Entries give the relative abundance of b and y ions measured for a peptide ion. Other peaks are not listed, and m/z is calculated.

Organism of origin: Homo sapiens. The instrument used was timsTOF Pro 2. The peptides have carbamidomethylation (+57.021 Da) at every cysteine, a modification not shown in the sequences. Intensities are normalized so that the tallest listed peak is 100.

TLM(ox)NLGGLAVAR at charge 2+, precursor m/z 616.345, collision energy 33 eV
<pre>
[416.262, 26] y4
[476.217, 29] b4
[529.346, 31] y5
[586.367, 16] y6
[589.301, 58] b5
[643.389, 100] y7
[756.473, 59] y8
[816.428, 29] b8
[870.516, 93] y9
[887.466, 31] b9
[1017.551, 25] y10
[1130.635, 21] y11
</pre>

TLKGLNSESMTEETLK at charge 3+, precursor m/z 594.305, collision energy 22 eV
<pre>
[260.197, 97] y2
[343.234, 47] b3
[357.711, 64] b7++
[422.232, 77] b8++
[426.213, 38] y7++
[465.748, 70] b9++
[469.729, 73] y8++
[490.287, 61] y4
[513.340, 60] b5
[531.268, 39] b10++
[577.766, 97] y10++
[581.792, 61] b11++
[619.330, 59] y5
[627.382, 45] b6
[634.787, 78] y11++
[714.414, 44] b7
[720.377, 100] y6
[783.888, 46] y14++
[817.901, 56] b15++
[843.457, 94] b8
[851.418, 42] y7
[930.489, 22] b9
[938.450, 94] y8
[1061.530, 44] b10
[1067.493, 36] y9
</pre>

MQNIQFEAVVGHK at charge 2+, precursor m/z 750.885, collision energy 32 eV
<pre>
[260.106, 96] b2
[284.172, 55] y2
[341.193, 100] y3
[374.149, 64] b3
[440.262, 75] y4
[487.233, 59] b4
[610.367, 40] y6
[615.292, 48] b5
[739.410, 88] y7
[762.360, 64] b6
[886.478, 54] y8
[1014.537, 100] y9
</pre>

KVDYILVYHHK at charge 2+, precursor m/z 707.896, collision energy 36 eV
<pre>
[421.231, 81] y3
[506.261, 52] b4
[584.294, 39] y4
[619.345, 60] b5
[683.362, 100] y5
[732.429, 75] b6
[796.446, 61] y6
[909.531, 50] y7
[994.561, 21] b8
[1072.594, 44] y8
[1131.620, 50] b9
[1187.621, 45] y9
[1286.689, 8] y10
</pre>

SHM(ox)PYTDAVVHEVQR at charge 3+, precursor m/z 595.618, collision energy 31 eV
<pre>
[225.098, 45] b2
[334.677, 97] y5++
[372.134, 55] b3
[384.212, 100] y6++
[526.778, 32] y9++
[531.289, 48] y4
[632.250, 45] b5
[668.347, 36] y5
[707.360, 52] y12++
[767.416, 32] y6
[866.484, 42] y7
[919.361, 34] b8
[1018.430, 48] b9
[1153.596, 41] y10
</pre>

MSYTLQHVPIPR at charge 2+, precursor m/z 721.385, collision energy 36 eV
<pre>
[482.309, 41] y4
[581.377, 54] y5
[718.436, 80] y6
[846.494, 33] y7
[861.392, 100] b7
[960.461, 45] b8
[1223.690, 20] y10
</pre>

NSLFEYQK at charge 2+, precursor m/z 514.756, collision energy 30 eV
<pre>
[202.082, 100] b2
[275.171, 95] y2
[315.166, 82] b3
[438.235, 69] y3
[462.235, 48] b4
[567.277, 49] y4
[714.346, 93] y5
[827.430, 39] y6
[914.462, 83] y7
</pre>

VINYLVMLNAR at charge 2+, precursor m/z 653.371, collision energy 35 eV
<pre>
[213.160, 100] b2
[327.203, 62] b3
[360.199, 61] y3
[473.283, 63] y4
[490.266, 24] b4
[603.350, 85] b5
[604.324, 34] y5
[703.392, 59] y6
[816.476, 80] y7
[979.539, 73] y8
[1093.582, 34] y9
[1206.666, 8] y10
</pre>

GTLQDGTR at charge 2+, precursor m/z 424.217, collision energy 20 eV
<pre>
[276.167, 13] y2
[333.188, 37] y3
[400.219, 15] b4
[448.215, 62] y4
[515.246, 18] b5
[572.267, 8] b6
[576.274, 100] y5
[689.358, 40] y6
</pre>

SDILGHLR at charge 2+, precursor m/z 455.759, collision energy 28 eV
<pre>
[425.262, 27] y3
[482.283, 48] y4
[595.367, 100] y5
[708.452, 34] y6
[823.478, 36] y7
</pre>